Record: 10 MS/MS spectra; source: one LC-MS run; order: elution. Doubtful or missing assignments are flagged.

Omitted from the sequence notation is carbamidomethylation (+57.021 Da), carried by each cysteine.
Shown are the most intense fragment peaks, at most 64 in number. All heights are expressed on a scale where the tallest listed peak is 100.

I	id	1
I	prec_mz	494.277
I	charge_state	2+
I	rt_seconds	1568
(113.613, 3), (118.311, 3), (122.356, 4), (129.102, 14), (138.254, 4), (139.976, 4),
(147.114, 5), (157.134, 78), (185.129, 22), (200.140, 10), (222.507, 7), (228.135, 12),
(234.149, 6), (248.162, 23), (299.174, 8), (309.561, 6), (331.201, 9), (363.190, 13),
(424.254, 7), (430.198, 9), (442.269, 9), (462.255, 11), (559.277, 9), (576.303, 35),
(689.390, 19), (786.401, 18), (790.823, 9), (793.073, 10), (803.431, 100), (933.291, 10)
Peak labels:
y1 +K: 147.114
y2 +T: 248.162
y3 +D: 363.190
y4 +V: 462.255
y5 +N: 576.303
y6 +I: 689.390
y7 +N: 803.431
b2 +AI: 185.129
b3 +N: 299.174
y1-H2O: 129.102
y5-NH3: 559.277
y7-NH3: 786.401
a2: 157.134
IN-CO internal: 200.140
IN internal: 228.135
NVDT internal: 430.198
Likeliest peptide: AININVDTK
Probability correct: 0.99
Next best: none in contention

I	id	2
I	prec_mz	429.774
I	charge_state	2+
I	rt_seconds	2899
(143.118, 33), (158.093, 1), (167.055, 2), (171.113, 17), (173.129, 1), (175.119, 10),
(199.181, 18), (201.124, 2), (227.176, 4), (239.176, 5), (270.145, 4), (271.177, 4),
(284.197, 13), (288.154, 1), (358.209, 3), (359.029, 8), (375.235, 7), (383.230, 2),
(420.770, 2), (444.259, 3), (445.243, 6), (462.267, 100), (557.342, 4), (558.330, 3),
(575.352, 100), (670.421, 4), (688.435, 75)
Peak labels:
y1 +R: 175.119
y3 +SI: 375.235
y4 +S: 462.267
y5 +I: 575.352
y6 +L: 688.435
b2 +GL: 171.113
b3 +L: 284.197
y1-NH3: 158.093
y2-NH3: 271.177
y3-NH3: 358.209
y4-H2O: 444.259
y4-NH3: 445.243
y5-H2O: 557.342
y5-NH3: 558.330
y6-H2O: 670.421
a2: 143.118
precursor-H2O^2: 420.770
IS-CO internal: 173.129
LL-CO internal: 199.181
IS internal: 201.124
LL internal: 227.176
ISS-H2O internal: 270.145
ISS internal: 288.154
Likeliest peptide: GLLISSIR
Probability correct: 0.99
Next best: none in contention

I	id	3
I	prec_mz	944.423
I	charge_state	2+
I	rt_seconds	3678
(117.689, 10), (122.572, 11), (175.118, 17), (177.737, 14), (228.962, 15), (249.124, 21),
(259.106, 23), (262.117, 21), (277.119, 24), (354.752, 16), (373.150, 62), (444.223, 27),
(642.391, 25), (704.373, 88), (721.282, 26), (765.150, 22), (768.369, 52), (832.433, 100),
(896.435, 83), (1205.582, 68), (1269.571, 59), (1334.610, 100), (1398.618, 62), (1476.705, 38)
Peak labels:
y1 +R: 175.118
y6: 768.369
y8 +GA: 896.435
y11 +CNV: 1269.571
y12 +E: 1398.618
b2 +EF: 277.119
y6-CH4SO: 704.373
y8-CH4SO: 832.433
y11-CH4SO: 1205.582
y12-CH4SO: 1334.610
b2-H2O: 259.106
b3-H2O: 373.150
a2: 249.124
FN internal: 262.117
Likeliest peptide: EFNVECNVGAPM[+15.9949]VSYR
Probability correct: 0.90
Next best: none in contention

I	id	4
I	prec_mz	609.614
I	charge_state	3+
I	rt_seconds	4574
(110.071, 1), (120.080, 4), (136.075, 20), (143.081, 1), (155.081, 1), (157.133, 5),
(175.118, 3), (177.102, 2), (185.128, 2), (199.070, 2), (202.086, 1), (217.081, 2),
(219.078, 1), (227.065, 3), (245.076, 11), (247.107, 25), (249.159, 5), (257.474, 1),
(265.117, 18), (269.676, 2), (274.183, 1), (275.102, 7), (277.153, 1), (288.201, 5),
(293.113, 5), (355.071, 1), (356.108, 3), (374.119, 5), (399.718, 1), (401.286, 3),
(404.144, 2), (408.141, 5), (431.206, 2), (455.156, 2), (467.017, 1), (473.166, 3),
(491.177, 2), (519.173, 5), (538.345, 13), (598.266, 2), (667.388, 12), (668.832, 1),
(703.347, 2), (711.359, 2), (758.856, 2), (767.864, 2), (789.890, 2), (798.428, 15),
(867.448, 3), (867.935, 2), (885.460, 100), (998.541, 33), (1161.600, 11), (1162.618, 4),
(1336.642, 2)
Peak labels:
y1 +R: 175.118
y2 +L: 288.201
y3 +I: 401.286
y4 +H: 538.345
y4^2: 269.676
y5 +E: 667.388
y6 +M: 798.428
y6^2: 399.718
y7 +S: 885.460
y8 +I: 998.541
y9 +Y: 1161.600
y11^2 +DE: 703.347
y12^2 +E: 767.864
b2 +EY: 293.113
y7-H2O: 867.448
y12-H2O^2: 758.856
b2-H2O: 275.102
b3-H2O: 404.144
b4-H2O: 519.173
a2: 265.117
ED-CO internal: 217.081
SM internal: 219.078
ED-H2O internal: 227.065
ED internal: 245.076
YI-CO internal: 249.159
YI internal: 277.153
EDE-H2O internal: 356.108
EDE internal: 374.119
YED internal: 408.141
Imm-H: 110.071
Imm-Y: 136.075
Likeliest peptide: EYEDEYISMEHILR
Probability correct: 0.99
Next best: none in contention

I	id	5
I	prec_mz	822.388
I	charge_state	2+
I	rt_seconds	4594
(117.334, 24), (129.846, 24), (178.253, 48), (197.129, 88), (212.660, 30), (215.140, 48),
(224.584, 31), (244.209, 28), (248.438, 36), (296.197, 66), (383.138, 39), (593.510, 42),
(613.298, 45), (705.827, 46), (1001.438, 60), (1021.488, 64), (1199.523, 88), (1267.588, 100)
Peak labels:
y5: 613.298
y10: 1199.523
b2 +LT: 215.140
y9-CH4SO: 1021.488
b2-H2O: 197.129
b3-H2O: 296.197
Likeliest peptide: LTVMNDDEIM[+15.9949]TFAK
Probability correct: 0.60
Next best: none in contention

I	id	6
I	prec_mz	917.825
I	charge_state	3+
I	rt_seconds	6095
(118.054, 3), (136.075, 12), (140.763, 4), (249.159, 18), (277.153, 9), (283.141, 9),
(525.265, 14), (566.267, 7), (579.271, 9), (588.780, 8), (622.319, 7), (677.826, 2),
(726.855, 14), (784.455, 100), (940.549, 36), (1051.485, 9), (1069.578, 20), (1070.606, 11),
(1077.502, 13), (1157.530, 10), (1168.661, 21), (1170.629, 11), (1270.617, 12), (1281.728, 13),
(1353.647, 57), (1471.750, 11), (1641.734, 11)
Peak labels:
y7: 784.455
y9 +GV: 940.549
y10 +E: 1069.578
y11 +V: 1168.661
y12 +I: 1281.728
b2 +YL: 277.153
b11: 1157.530
b11^2: 579.271
b12 +L: 1270.617
b13-H2O: 1353.647
b13-NH3^2: 677.826
b14-H2O^2: 726.855
a2: 249.159
GPQ internal: 283.141
PANLE internal: 525.265
Imm-Y: 136.075
Likeliest peptide: YLTSGESHGPQLTVIVEGVPANLEIK
Probability correct: 0.90
Next best: none in contention

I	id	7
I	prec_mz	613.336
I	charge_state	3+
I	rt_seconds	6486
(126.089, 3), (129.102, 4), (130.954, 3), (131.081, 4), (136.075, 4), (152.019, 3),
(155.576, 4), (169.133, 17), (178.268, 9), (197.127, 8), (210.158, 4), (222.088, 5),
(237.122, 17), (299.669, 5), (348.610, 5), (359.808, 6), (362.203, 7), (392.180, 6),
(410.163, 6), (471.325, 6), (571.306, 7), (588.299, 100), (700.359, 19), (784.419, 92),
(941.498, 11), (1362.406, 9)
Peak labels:
y3 +NTK: 362.203
y5 +PE: 588.299
y7 +PV: 784.419
b6: 571.306
b7 +E: 700.359
b10 +LAG: 941.498
y1-H2O: 129.102
y4-H2O^2: 237.122
a2: 131.081
PV-CO internal: 169.133
PV internal: 197.127
Likeliest peptide: SAVEIAELAGIPVPENTK
Probability correct: 0.90
Next best: none in contention

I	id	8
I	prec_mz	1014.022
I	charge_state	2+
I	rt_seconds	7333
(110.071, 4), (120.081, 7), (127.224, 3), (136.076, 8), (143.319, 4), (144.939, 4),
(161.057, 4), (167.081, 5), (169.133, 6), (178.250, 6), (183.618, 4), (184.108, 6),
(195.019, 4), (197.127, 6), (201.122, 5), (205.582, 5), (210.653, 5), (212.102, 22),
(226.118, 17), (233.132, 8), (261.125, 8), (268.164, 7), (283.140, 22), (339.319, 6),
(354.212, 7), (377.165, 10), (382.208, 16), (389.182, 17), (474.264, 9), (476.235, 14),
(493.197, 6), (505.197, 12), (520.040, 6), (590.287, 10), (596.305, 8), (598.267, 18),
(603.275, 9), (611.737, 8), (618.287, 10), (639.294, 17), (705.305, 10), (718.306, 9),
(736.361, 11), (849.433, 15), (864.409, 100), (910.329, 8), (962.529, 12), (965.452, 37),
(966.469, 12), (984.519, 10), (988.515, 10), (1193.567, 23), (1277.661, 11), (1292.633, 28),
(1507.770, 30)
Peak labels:
y4: 474.264
y6 +FD: 736.361
y7 +I: 849.433
y8 +I: 962.529
y11 +DSL: 1277.661
y13 +TE: 1507.770
b3-H2O: 268.164
Imm-F: 120.081
Imm-Y: 136.076
Likeliest peptide: ALTYATEDSLIIFDEIGR
Probability correct: 0.90
Next best: none in contention

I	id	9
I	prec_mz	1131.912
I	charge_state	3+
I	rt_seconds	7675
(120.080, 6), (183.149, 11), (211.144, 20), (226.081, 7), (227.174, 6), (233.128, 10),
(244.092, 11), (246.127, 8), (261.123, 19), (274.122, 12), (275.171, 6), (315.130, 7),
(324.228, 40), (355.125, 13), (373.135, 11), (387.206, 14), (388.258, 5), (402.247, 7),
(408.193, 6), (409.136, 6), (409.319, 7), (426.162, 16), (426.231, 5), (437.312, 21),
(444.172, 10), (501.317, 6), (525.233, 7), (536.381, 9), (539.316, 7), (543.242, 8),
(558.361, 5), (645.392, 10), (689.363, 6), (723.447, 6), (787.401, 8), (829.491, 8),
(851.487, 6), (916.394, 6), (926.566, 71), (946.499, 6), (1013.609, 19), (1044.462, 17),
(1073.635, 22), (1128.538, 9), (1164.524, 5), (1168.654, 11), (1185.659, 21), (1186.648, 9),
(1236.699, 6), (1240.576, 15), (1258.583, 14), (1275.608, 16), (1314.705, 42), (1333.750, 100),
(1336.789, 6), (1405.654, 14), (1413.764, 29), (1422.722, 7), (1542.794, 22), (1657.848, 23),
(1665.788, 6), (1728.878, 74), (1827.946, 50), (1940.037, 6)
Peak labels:
y3 +AGK: 275.171
y4 +L: 388.258
y6 +GI: 558.361
y7 +S: 645.392
y10 +PLA: 926.566
y11 +F: 1073.635
y12 +Y: 1236.699
y13 +P: 1333.750
b2 +EN: 244.092
b3 +E: 373.135
b4 +A: 444.172
b5 +V: 543.242
b2-H2O: 226.081
b3-H2O: 355.125
b4-H2O: 426.162
b5-H2O: 525.233
NEA internal: 315.130
PYF internal: 408.193
PLASG internal: 426.231
PLASGI internal: 539.316
PYFPLA internal: 689.363
Imm-F: 120.080
Likeliest peptide: ENEAVLQYCVDHQITFIPYFPLASGILAGK
Probability correct: 0.90
Next best: none in contention

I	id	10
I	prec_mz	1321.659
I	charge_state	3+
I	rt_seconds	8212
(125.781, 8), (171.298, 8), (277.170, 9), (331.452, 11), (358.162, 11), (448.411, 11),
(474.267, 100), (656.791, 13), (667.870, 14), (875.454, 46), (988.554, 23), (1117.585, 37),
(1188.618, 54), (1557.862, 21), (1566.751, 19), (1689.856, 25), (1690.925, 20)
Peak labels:
y4: 474.267
y8: 875.454
y9 +L: 988.554
y10 +E: 1117.585
y11 +A: 1188.618
y15: 1689.856
b3 +EID: 358.162
Likeliest peptide: EIDVVTLMDQLSTEGTLNEAGGPQYLAELSTNVPTTR
Probability correct: 0.60
Next best: none in contention

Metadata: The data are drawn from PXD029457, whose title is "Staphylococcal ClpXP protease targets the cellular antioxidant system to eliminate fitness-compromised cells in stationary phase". Species: Staphylococcus aureus. Digestion of the proteins employed trypsin. Spectrometer: Orbitrap Fusion Lumos.